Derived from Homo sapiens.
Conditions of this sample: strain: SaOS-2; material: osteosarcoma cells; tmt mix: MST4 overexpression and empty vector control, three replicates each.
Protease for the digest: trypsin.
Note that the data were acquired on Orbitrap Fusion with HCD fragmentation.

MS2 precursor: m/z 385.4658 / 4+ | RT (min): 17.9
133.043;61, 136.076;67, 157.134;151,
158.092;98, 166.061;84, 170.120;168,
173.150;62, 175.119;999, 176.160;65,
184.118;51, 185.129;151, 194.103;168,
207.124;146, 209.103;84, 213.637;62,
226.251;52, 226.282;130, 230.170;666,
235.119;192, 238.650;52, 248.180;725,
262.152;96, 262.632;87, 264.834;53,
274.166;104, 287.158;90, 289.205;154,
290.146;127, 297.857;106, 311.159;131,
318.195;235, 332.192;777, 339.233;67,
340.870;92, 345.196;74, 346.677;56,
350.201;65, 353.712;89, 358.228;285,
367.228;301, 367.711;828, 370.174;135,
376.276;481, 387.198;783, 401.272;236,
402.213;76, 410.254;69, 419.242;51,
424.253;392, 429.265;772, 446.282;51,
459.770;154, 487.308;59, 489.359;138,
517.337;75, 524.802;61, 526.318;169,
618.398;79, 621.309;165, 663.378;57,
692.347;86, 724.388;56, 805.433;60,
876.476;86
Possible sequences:
1) [+229.1629]-AGAPHALAPHPDR [99%]
Modifications: a TMT 6/10/11-plex tag on the N-terminus; Elemental formula: C65[13C]4H108N21[15N]O18; Precursor error: +1.6 ppm; Taxon: Homo sapiens; Observed mass: 1537.834 Da; Residues the ladder does not order: A1-G2
Identified fragments: 157.134 [internal AL-CO], 158.092 [y1-NH3], 175.119 [y1], 185.129 [internal AL], 194.103 [y3++], 207.124 [internal PH-CO], 209.103 [internal HA], 230.170 [intact tag], 235.119 [internal PH], 262.632 [y4++], 290.146 [y2], 311.159 [y5++], 332.192 [b5++], 346.677 [y6++], 358.228 [b2], 367.711 [b6++], 370.174 [y3-NH3], 387.198 [y3], 401.272 [a3], 419.242 [internal PHAL], 424.253 [b7++], 429.265 [b3], 459.770 [b8++], 526.318 [b4], 621.309 [y5], 663.378 [b5], 692.347 [y6], 805.433 [y7], 876.476 [y8]